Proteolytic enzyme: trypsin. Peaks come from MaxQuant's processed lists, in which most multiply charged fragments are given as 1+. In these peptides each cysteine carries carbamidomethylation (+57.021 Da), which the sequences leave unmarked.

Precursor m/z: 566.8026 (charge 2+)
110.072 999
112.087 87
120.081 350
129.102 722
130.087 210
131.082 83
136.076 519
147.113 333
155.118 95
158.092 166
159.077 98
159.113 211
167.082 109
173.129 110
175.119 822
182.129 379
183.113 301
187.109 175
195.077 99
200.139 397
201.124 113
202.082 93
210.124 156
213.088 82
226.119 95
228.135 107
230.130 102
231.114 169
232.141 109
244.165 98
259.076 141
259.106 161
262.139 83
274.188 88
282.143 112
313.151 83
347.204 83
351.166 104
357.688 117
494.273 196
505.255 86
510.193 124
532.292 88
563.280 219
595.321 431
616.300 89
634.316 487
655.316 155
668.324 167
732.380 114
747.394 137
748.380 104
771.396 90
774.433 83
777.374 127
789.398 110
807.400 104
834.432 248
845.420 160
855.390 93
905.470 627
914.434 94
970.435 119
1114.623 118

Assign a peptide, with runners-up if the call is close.
QVASIATSAER 0.99

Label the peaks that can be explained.
175.119 (y1+), 905.470 (y9+), 634.316 (y6+), 200.139 (a2+), 834.432 (y8+), 563.280 (y5+), 158.092 (y1-NH3+), 210.124 (b2-H2O+), 747.394 (y7+), 282.143 (y5++), 228.135 (b2+), 616.300 (y6-H2O+), 112.087 (imm R-NH3)

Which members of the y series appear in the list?
y1, y5, y6, y7, y8 and y9.